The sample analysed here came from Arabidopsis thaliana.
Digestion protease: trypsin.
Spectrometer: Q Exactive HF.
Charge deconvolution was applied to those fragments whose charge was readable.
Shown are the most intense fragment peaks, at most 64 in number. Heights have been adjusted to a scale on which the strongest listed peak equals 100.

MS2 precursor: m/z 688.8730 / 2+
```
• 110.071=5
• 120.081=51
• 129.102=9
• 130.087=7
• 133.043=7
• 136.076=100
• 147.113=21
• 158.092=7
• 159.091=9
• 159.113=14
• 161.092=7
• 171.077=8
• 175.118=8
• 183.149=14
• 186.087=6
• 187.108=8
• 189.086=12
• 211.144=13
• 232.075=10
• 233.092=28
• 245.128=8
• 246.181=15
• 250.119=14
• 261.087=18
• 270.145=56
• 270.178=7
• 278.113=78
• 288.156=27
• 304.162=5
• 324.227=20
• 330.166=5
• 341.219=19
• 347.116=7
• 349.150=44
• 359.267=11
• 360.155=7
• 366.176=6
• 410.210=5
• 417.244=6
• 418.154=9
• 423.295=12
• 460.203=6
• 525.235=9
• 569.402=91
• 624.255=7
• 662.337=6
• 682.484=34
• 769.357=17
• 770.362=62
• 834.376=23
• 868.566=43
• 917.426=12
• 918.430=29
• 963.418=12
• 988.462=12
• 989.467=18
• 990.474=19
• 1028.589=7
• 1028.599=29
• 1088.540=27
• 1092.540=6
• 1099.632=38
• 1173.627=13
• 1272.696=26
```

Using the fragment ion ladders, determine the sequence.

The neutral mass of the precursor (m/z 688.8730, 2+) is 1375.731 Da.

y ions read from the C-terminal end; the starting point is water plus a proton (19.018):
y1 147.113: +128.095 = K
y2 246.181: +99.068 = V
y3 359.267: +113.086 = L/I
y5 569.402: +210.135 = perhaps L/I + P (order unknown)
y6 682.484: +113.082 = L/I
y7 868.566: +186.082 = W
y8 1028.599: +160.033 = C(+57.02)
y9 1099.632: +71.033 = A
The last y ion falls 277.11 short of MH+, which corresponds to perhaps N + Y (order unknown)

b-ion ladder, read starting at the N-terminus, from a single proton (1.007):
b2 278.113: +277.106 = perhaps N + Y (order unknown)
b3 349.150: +71.037 = A

That gives [277.106]AC[Carbamidomethyl]WL[210.135]LVK; these steps do not settle the rest. Any L could be I.

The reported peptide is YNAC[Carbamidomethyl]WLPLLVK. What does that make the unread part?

- YN: calculated 277.106, observed 277.106
- PL: calculated 210.137, observed 210.135
Calculated mass 1375.732 Da; observed 1375.731 Da.

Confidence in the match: 99%
Labelled peaks: 136.076 (imm. Y), 569.402 (y5), 278.113 (b2), 349.150 (b3), 868.566 (y7), 1099.632 (y9), 682.484 (y6), 1028.599 (y8), 147.113 (y1), 324.227 (internal-LPL), 261.087 (b2-NH3), 246.181 (y2), 250.119 (a2), 183.149 (internal-LP-CO), 211.144 (internal-LP), 423.295 (internal-PLLV), 359.267 (y3), 232.075 (internal-AC[Carbamidomethyl]), 159.091 (imm. W), 129.102 (y1-H2O), 418.154 (internal-AC[Carbamidomethyl]W), 133.043 (imm. C(cam)), 130.087 (y1-NH3), 158.092 (internal-NA-CO), 347.116 (internal-C[Carbamidomethyl]W), 460.203 (internal-C[Carbamidomethyl]WL), 186.087 (internal-NA)